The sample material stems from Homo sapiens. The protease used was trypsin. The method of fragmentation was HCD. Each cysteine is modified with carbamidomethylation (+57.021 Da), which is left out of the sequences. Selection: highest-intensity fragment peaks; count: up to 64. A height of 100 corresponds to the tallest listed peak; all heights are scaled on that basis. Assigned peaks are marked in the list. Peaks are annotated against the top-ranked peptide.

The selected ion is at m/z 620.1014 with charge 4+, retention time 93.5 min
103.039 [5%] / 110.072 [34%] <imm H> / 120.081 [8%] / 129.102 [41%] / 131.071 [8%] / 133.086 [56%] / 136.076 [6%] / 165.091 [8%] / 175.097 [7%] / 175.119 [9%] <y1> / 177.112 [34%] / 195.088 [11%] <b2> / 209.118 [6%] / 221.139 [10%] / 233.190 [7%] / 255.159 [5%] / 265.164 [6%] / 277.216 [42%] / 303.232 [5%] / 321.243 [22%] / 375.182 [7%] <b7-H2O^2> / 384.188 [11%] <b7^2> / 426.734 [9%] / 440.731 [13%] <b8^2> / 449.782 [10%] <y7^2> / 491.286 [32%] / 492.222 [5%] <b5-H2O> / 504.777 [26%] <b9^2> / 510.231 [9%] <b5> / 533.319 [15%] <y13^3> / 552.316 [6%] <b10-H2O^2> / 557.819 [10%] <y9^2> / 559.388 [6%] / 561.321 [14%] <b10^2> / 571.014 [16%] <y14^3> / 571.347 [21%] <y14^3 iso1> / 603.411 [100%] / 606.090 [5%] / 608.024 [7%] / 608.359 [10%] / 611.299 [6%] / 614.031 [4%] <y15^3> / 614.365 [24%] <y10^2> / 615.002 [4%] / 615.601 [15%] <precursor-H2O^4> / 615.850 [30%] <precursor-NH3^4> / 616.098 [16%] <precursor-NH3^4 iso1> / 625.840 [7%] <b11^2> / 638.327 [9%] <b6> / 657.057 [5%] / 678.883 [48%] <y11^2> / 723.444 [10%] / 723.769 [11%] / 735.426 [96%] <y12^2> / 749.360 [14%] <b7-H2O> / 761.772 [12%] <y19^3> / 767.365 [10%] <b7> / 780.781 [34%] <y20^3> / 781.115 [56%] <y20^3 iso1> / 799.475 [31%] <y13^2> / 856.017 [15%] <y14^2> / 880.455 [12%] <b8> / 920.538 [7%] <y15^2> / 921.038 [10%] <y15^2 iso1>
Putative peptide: HGDSLKEIKIEISELNRVIQR
Estimated confidence: very strong
Other possibilities: none found
Mods: none; Intensity explained: 58%; Bonds covered: 12 of 20; Protein match: Keratin, type II cytoskeletal 2 epidermal (KRT2, P35908); Protein positions: 385-405; Precursor neutral mass: 2476.376 Da; Residues whose order the peaks leave open: D3-L5, S13-E14, L15-Q20